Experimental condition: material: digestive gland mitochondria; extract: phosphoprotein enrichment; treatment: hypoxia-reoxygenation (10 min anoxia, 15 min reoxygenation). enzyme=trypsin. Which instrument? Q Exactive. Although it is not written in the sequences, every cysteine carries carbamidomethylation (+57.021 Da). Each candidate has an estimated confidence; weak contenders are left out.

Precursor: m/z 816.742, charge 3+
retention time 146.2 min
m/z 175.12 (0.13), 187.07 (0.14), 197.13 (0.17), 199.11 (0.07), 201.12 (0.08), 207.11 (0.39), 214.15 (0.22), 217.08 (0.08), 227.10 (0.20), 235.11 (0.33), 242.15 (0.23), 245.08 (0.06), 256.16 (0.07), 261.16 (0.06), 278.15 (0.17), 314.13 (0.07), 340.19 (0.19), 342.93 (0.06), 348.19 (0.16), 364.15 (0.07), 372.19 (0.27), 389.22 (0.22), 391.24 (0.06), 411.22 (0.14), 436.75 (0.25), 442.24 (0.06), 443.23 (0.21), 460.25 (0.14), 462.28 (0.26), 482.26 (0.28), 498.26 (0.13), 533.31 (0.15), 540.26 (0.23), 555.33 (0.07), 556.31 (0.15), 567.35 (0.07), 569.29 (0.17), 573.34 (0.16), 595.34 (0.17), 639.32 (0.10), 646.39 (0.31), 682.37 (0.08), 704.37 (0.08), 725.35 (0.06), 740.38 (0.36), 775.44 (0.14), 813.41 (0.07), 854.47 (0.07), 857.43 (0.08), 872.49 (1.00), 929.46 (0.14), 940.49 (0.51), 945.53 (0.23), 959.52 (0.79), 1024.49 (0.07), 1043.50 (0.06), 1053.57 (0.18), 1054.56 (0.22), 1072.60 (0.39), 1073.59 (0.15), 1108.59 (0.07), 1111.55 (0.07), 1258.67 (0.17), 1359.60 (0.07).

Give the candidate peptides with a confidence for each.
QLFALMGNADEGELSPELAAIMK, near certain

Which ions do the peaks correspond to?
872.49 y8 | 959.52 y9 | 1072.60 y10 | 646.39 y6 | 482.26 int PELAA | 372.19 b3-NH3 | 462.28 y4 | 436.75 y8²⁺ | 242.15 b2 | 214.15 a2 | 389.22 b3 | 443.23 b4-NH3 | 227.10 int PE | 340.19 int PEL | 278.15 y2 | 1258.67 y12 | 595.34 int PELAAI | 573.34 b5 | 556.31 b5-NH3 | 533.31 y5 | 460.25 b4 | 775.44 y7 | 411.22 int PELA | 929.46 b9-NH3 | 187.07 int AD | 704.37 b6 | 857.43 b8-H2O | 217.08 int DE-CO | 201.12 int LS | 199.11 int PE-CO | 555.33 b5-H2O | 1359.60 b13-NH3 | 854.47 y8-H2O | 314.13 int SPE | 256.16 int LAA | 1043.50 b10-H2O | 391.24 y3 | 261.16 int LF | 442.24 b4-H2O | 245.08 int DE
Likely co-fragmented peptide: SFLLSEFVQDNLITVTVGGGGHR, 3+, precursor 816.10. Ions: 175.12 y1 | 235.11 b2 | 348.19 b3 | 540.26 y6 | 639.32 y7 | 740.38 y8 | 940.49 y10 | 1053.57 y11